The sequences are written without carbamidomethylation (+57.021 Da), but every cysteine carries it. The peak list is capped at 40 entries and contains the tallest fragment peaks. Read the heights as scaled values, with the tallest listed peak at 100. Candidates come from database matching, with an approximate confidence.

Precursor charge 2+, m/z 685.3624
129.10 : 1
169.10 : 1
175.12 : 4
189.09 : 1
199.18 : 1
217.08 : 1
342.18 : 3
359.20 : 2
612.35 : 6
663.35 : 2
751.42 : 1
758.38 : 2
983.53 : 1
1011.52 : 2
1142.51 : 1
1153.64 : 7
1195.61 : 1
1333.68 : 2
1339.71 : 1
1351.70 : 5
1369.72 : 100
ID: SEGNTLRPGVPSR
Match confidence: 0.90
Elemental formula: C56H96N20O20
Error: -0.5 ppm
Share of listed intensity explained: 90%
Peptide ends: one end was not made by the enzyme
Assigned peaks: y1+ 175.12, a2+ 189.09, b2+ 217.08, y3-NH3+ 342.18, y3+ 359.20, y6+ 612.35, y7-NH3+ 751.42, b7+ 758.38, a10+ 983.53, b10+ 1011.52, y11+ 1153.64, b12+ 1195.61, p+ 1369.72

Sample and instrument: Sample organism: Mus musculus. The sample: material: testis; genotype: wild type; time: adult; extract: immunoprecipitate. For digestion, trypsin was used. The mass spectrometer was Q Exactive. These are deconvoluted peaks, so an ion of higher charge, the precursor included, can appear at its 1+ m/z.